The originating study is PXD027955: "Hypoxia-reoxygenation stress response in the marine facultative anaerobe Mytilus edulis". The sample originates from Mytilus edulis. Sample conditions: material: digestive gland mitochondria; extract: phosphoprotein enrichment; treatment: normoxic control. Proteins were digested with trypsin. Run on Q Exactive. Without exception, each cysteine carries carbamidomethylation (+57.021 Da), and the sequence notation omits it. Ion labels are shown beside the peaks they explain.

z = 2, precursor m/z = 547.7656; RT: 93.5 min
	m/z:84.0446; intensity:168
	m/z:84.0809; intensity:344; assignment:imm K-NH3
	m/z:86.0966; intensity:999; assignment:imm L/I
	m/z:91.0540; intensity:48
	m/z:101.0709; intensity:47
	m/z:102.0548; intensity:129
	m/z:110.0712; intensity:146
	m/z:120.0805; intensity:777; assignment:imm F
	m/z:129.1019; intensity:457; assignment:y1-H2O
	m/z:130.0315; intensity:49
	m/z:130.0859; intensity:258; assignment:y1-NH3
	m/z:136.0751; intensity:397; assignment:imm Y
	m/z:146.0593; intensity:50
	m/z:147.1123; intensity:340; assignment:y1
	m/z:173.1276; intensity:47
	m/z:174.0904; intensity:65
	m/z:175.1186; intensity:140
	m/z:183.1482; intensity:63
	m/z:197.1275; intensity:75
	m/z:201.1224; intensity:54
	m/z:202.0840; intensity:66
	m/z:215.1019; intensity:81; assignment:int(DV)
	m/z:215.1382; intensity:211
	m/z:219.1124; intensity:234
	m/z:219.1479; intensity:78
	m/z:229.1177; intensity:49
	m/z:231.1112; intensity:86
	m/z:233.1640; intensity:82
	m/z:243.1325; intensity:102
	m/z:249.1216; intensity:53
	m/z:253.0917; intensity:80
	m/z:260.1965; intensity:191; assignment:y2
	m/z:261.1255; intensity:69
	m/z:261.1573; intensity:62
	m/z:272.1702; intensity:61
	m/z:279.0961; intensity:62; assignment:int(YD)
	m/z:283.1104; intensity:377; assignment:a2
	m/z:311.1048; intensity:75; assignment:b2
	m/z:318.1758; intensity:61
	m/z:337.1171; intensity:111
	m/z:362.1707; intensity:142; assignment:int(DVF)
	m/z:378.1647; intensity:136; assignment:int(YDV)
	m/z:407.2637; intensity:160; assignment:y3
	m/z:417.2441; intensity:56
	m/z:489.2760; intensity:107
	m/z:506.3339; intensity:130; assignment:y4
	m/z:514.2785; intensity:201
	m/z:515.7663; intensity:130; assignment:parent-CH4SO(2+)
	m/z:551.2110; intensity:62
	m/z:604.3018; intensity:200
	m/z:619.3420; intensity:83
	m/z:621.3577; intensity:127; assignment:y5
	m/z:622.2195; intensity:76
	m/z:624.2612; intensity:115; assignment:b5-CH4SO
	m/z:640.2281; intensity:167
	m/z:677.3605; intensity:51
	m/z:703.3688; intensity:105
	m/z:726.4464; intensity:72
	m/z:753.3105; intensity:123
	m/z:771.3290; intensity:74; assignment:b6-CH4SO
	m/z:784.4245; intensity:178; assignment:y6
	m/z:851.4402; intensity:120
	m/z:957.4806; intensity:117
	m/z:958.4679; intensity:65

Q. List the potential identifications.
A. M[+15.9949]YYDVFLK [99%]
Probably co-isolated: DHADSNIVIM[+15.9949]LVGNK [z=3] - 253.0917 b2; 261.1573 y2; 318.1758 y3; 417.2441 y4; 640.2281 b6; 677.3605 y6; 753.3105 b7